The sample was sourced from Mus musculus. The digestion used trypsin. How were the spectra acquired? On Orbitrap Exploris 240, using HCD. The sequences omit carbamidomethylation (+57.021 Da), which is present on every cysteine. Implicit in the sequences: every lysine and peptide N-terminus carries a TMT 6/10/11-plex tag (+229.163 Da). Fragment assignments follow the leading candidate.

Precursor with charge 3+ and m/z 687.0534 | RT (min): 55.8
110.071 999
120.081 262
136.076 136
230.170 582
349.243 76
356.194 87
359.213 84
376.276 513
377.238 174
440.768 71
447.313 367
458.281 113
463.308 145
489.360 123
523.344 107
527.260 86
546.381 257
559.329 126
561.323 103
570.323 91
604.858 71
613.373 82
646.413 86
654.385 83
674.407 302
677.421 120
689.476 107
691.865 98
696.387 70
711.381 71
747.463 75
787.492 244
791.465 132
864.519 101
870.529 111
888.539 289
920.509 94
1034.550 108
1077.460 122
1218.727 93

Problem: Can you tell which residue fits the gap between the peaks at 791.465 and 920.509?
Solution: Peak-to-peak difference 129.044; matches glutamate (E), residue mass 129.043.

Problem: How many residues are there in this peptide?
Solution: A total of 14 residues.

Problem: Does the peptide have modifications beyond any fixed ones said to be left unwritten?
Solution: No, there is none to report.

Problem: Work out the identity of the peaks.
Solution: {"imm. H": 110.071, "imm. F": 120.081, "whole tag": 230.170, "a1": 349.243, "y1": 376.276, "b1": 377.238, "y2": 447.313, "y3": 546.381, "b3": 561.323, "b8^2+": 570.323, "a4": 646.413, "b4": 674.407, "y4": 677.421, "b10^2+": 691.865, "b5": 787.492, "y5": 791.465, "b6-H2O": 870.529, "b6": 888.539, "y6": 920.509, "y7": 1034.550}

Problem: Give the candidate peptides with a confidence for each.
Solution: FPSLLTHNENMVAK - very strong